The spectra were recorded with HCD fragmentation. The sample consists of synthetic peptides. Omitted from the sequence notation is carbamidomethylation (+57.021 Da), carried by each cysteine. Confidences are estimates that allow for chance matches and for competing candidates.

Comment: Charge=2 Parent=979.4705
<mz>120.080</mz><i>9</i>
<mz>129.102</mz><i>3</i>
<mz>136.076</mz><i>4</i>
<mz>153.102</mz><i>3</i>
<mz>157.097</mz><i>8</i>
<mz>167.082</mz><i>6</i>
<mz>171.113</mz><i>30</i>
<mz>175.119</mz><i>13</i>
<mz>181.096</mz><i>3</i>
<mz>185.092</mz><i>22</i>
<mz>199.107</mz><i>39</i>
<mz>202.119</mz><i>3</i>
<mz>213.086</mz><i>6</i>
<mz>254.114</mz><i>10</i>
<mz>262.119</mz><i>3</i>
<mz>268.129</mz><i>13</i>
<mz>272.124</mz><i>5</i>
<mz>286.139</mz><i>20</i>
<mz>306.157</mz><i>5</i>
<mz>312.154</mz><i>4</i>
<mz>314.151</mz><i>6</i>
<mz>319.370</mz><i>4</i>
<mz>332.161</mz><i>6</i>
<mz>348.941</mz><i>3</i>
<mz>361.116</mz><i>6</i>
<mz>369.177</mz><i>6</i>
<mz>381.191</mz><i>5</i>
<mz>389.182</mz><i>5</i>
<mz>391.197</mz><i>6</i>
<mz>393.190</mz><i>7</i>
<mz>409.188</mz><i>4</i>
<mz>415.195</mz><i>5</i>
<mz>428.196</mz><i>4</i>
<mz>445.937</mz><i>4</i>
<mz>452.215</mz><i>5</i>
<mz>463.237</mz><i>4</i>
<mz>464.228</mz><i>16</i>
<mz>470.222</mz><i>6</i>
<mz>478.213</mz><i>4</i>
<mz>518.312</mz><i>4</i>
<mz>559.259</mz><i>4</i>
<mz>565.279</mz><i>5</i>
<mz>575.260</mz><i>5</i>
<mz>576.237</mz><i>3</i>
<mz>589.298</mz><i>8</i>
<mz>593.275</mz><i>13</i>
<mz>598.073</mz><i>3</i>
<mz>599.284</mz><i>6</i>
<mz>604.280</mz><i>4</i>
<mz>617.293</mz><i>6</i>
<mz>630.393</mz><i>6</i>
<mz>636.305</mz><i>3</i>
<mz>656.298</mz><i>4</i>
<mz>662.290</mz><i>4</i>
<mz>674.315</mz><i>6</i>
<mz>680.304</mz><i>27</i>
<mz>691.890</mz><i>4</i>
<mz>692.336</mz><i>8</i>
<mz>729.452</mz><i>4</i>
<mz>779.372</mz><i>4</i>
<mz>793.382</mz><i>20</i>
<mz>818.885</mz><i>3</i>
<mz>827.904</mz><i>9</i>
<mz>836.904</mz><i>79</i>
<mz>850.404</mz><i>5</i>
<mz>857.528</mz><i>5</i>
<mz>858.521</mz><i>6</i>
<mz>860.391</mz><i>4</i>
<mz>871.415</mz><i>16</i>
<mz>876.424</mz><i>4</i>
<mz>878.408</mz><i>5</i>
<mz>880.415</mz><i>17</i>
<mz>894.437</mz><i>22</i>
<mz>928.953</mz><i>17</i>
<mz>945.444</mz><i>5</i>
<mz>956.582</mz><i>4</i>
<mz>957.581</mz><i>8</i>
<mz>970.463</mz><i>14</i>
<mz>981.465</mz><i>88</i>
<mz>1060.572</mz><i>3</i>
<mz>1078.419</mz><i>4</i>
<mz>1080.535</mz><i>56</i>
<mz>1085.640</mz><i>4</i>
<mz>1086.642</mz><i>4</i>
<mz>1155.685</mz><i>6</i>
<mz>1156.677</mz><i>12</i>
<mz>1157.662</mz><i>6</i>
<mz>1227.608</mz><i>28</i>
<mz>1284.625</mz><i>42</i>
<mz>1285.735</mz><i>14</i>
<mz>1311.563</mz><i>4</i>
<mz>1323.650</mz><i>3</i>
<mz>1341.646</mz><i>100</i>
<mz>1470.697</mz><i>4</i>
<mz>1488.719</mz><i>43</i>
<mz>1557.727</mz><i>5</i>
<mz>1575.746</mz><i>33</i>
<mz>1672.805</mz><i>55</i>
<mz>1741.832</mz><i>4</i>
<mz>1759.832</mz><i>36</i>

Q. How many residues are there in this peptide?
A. Peptide length = 19 residues.

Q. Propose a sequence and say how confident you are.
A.
1) TPSPSFGGFVSTLSEASMR, probability 0.99

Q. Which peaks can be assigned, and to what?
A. y13 at 1341.65, y9 at 981.47, y16++ at 836.90, y10 at 1080.54, y16 at 1672.81, y14 at 1488.72, y12 at 1284.63, b2 at 199.11, y17 at 1759.83, y15 at 1575.75, a2 at 171.11, y11 at 1227.61, y6 at 680.30, y8 at 894.44, int. PS at 185.09, b3 at 286.14, y7 at 793.38, y17++ at 880.42, y18++ at 928.95, y4 at 464.23, y17-H2O++ at 871.42, parent-H2O++ at 970.46, y5 at 593.28, y1 at 175.12, b3-H2O at 268.13, int. SPS-H2O at 254.11, Imm-F at 120.08, y16-H2O++ at 827.90, int. PS-CO at 157.10, a6 at 589.30, y3 at 393.19, int. PS-H2O at 167.08, b6-H2O at 599.28, b5 at 470.22, int. PSF-H2O at 314.15, int. GFVS at 391.20, b7 at 674.32, int. PSF at 332.16, int. PSPS at 369.18, b6 at 617.29, a9 at 850.40, int. SPS at 272.12, b5-H2O at 452.22, y5-H2O at 575.26, y15-H2O at 1557.73, int. PSFG at 389.18, b9 at 878.41, y2 at 306.16, y17-H2O at 1741.83, int. FGGF at 409.19, y15-H2O++ at 779.37, b7-H2O at 656.30, b9-H2O at 860.39, y6-H2O at 662.29, y14-H2O at 1470.70, y8-H2O at 876.42, y5-NH3 at 576.24, int. FGG at 262.12, y13-H2O at 1323.65, b2-H2O at 181.10

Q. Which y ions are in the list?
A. y1, y2, y3, y4, y5, y6, y7, y8, y9, y10, y11, y12, y13, y14, y15, y16, y17 and y18.

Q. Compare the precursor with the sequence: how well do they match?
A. Taking 979.4698 as the calculated m/z, the error equals +0.7 ppm.